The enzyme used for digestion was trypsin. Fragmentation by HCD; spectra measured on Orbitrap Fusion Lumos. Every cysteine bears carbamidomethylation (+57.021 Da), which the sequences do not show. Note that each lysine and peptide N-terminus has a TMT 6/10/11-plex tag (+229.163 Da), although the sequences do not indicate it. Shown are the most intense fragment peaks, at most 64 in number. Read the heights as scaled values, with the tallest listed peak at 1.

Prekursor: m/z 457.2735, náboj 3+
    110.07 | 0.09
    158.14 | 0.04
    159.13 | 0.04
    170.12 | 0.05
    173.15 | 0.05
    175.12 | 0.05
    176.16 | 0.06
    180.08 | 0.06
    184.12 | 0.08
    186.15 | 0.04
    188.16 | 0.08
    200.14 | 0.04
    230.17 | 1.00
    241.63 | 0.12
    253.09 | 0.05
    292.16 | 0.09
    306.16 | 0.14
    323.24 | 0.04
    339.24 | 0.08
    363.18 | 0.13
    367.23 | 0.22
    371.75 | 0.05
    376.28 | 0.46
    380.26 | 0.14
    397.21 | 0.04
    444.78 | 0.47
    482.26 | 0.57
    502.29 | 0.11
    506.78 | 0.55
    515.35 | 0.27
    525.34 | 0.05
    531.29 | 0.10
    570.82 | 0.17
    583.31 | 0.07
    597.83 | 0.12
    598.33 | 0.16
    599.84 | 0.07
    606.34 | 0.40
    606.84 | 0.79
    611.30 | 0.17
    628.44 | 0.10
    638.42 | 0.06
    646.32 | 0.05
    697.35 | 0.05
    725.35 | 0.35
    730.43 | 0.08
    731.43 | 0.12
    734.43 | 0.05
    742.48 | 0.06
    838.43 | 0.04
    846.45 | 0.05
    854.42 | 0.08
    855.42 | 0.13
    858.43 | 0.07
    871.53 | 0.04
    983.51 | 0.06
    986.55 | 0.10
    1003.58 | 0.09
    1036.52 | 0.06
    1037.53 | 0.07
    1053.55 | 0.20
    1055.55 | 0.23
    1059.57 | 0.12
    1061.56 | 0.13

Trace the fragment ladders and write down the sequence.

The precursor ion (m/z 457.2735, charge 3+) has a neutral mass of 1368.799 Da.

Starting from a proton (1.007), the b series reads from the N-terminus:
b1 367.23: +366.22 = H with the terminal +229.16
b2 482.26: +115.03 = D
b3 611.30: +129.04 = E
b4 725.35: +114.05 = N
b5 838.43: +113.08 = L/I
From the end of the b ladder to the whole peptide (MH+, less water): 513.37 = a gap (could be K(+229.16) + R, in either order)

The steps fix HDENL[gap 513.37], where a mass stands for residues that they leave open. L = Leu or Ile.

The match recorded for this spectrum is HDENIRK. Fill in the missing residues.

513.37 = RK[TMT6plex] (calculated 513.359)
The peptide's calculated mass is 1368.788 Da.

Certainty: 99%
Ions assigned:
tag ion: 230.17
b2: 482.26
y5^2: 444.78
y1: 376.28
b4: 725.35
y2-NH3: 515.35
b1: 367.23
b3: 611.30
y4^2: 380.26
b3^2: 306.16
b4^2: 363.18
b2^2: 241.63
y6^2: 502.29
y3-NH3: 628.44
y6-NH3: 986.55
imm. H: 110.07
y6: 1003.58
a1: 339.24
b1^2: 184.12
a3: 583.31
y4-NH3: 742.48
a4: 697.35
y4-NH3^2: 371.75
b5: 838.43
y5-NH3: 871.53
y3^2: 323.24